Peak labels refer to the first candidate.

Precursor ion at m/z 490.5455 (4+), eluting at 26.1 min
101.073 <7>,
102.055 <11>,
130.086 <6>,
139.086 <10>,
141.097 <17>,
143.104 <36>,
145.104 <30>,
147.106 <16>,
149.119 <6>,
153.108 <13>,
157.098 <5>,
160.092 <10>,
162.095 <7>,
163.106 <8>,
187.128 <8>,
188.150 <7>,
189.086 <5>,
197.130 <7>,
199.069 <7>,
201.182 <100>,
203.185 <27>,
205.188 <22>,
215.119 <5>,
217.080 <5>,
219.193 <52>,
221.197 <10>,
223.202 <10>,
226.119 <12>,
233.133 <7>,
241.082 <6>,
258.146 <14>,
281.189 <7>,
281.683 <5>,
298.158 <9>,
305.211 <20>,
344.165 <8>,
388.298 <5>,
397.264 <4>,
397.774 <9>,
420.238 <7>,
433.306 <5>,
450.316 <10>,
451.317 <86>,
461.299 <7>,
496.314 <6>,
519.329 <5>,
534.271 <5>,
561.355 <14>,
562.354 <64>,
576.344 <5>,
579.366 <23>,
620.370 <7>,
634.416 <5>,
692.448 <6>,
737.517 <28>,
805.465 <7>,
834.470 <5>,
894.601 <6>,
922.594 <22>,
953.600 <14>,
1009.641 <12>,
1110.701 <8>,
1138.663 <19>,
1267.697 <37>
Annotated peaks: y1 at 451.317, y2 at 579.366, y3 at 692.448, b1 at 737.517, b2^2 at 397.774, b3 at 922.594, b4 at 1009.641, b5 at 1138.663, b6 at 1267.697, y1-H2O at 433.306, y2-NH3 at 562.354, y2-NH3^2 at 281.683, b4-H2O^2 at 496.314, a3 at 894.601, Imm-E at 102.055, intact tag at 305.211
Rank 1: [+304.2054]-K[+304.2054]GQSEEIQK[+304.2054] (confidence 99%)
Modified residues: an iTRAQ 8-plex tag on the N-terminus, an iTRAQ 8-plex tag on K1 and an iTRAQ 8-plex tag on K9; Theoretical neutral mass: 1958.1565 Da; Precursor mass error: -1.8 ppm; Backbone bonds with an ion: 8 of 8; Protein: Large ribosomal subunit protein eL24 (RPL24, P83731); Observed mass: 1958.153 Da

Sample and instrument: Sample source (organism): Homo sapiens. Cell lysate proteins digested and fractionated (apparently cation exchange, CEX fractions); 85 min LC gradient on a TripleTOF 5600. Recorded for this sample: strain: Calu-3; material: cells. Proteins were proteolysed with trypsin. The experiment used TripleTOF 5600 as its mass spectrometer.